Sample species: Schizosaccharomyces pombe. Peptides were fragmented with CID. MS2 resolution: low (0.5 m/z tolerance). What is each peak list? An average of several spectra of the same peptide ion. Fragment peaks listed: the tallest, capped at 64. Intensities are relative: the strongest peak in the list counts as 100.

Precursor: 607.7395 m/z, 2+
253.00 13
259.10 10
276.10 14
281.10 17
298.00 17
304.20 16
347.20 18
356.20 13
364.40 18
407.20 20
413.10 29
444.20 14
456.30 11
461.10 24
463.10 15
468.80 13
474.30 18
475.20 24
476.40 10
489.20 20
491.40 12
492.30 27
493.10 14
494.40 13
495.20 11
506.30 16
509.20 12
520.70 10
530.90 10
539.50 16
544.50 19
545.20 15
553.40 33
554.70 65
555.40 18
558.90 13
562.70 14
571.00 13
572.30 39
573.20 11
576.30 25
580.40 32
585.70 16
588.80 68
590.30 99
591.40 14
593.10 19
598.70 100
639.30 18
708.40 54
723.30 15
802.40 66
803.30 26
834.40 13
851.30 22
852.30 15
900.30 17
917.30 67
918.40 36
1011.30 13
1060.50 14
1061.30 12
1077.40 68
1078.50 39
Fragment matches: 298.00 = b2+, 413.10 = b3+, 475.20 = y4-NH3+, 476.40 = y4-NH3+ iso1, 492.30 = y4+, 576.30 = b4+, 598.70 = precursor-H2O++, 639.30 = y5+, 723.30 = b5+, 802.40 = y6+, 803.30 = y6+ iso1, 851.30 = b6+, 852.30 = b6+ iso1, 917.30 = y7+, 918.40 = y7+ iso1, 1011.30 = b7+, 1077.40 = y8+, 1078.50 = y8+ iso1
Plausible peptides:
#1 HC(+57.02)DYFQC(+57.02)GK (confidence 99%)
Modified residues: carbamidomethylation on C2 and carbamidomethylation on C7 | Chemical formula: C51H71N15O16S2 | Calculated mass: 1213.4645 Da | Backbone bonds with an ion: 7 of 8 | Order not shown by the fragments: G8-K9